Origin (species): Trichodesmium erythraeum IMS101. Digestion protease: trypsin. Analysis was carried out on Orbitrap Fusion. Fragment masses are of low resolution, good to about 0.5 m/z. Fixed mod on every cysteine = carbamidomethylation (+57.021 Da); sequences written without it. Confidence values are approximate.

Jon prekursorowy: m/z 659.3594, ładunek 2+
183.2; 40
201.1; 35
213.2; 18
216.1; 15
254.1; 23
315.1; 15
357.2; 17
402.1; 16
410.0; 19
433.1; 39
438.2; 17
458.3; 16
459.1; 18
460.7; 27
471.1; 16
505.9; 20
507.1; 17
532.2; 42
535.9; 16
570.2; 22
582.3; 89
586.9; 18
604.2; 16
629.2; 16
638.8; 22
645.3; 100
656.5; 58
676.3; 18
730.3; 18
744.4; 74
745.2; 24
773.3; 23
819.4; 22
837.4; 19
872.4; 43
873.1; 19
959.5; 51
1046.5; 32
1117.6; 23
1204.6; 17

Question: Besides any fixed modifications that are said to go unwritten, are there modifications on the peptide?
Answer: Modifications to report: none.

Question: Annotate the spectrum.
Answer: {"433.1": "y4", "532.2": "y5", "645.3": "y6", "744.4": "y7", "872.4": "y8", "959.5": "y9", "1046.5": "y10", "1117.6": "y11", "1204.6": "y12", "201.1": "b2", "183.2": "b2-H2O", "254.1": "b3-H2O", "745.2": "y7 13C"}

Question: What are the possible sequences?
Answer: ISASSQVLVSNGR
Probability correct: 99%

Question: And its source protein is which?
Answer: Amino acid permease-associated region (Tery_1903, Q114B6), residues 670 to 682.

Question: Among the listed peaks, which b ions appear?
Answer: b2.

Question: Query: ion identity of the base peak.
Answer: At m/z 645.3 the ion is y6, which denotes the last 6 residues (LVSNGR), charge 1+.